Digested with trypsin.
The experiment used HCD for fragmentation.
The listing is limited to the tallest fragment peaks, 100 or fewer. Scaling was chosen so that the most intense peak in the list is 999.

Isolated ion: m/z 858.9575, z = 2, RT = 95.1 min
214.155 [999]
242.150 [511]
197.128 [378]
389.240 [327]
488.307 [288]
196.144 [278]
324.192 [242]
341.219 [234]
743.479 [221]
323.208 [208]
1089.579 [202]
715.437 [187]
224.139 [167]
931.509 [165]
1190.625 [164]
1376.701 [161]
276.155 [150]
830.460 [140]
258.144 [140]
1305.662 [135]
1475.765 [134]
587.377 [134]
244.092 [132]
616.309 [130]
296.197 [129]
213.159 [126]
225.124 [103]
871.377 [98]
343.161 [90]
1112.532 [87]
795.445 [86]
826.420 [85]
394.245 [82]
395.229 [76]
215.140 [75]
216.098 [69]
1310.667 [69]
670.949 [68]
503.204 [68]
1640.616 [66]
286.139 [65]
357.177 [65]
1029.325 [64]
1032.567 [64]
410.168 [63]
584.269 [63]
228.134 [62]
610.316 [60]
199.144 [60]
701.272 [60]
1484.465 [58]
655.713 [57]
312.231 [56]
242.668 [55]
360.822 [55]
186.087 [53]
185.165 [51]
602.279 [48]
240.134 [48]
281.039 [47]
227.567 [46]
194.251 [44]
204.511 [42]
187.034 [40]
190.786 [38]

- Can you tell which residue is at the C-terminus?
  That is lysine (K).

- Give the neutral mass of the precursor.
  Evaluating 2 × (m/z − 1.00728) gives 1715.900 Da.

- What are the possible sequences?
  QIVAN[Deamidated]TGTTDGAVVLEK, very strong, 99%

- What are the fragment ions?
  185.165 [int(IV-CO)], 199.144 [int(VV)], 213.159 [int(IV)], 214.155 [a(2)], 224.139 [b(2)-H2O], 225.124 [b(2)-NH3], 228.134 [int(GAV)], 242.150 [b(2)], 244.092 [int(DGA)], 258.144 [y(2)-H2O], 276.155 [y(2)], 286.139 [int(VAN[Deamidated])], 312.231 [int(VVL)], 323.208 [b(3)-H2O], 324.192 [b(3)-NH3], 341.219 [b(3)], 343.161 [int(DGAV)], 389.240 [y(3)], 394.245 [b(4)-H2O], 395.229 [b(4)-NH3], 488.307 [y(4)], 587.377 [y(5)], 610.316 [b(6)-H2O], 715.437 [y(7)], 830.460 [y(8)], 931.509 [y(9)], 1032.567 [y(10)], 1089.579 [y(11)], 1112.532 [b(12)-H2O], 1190.625 [y(12)], 1305.662 [y(13)], 1310.667 [b(14)-H2O], 1376.701 [y(14)], 1475.765 [y(15)]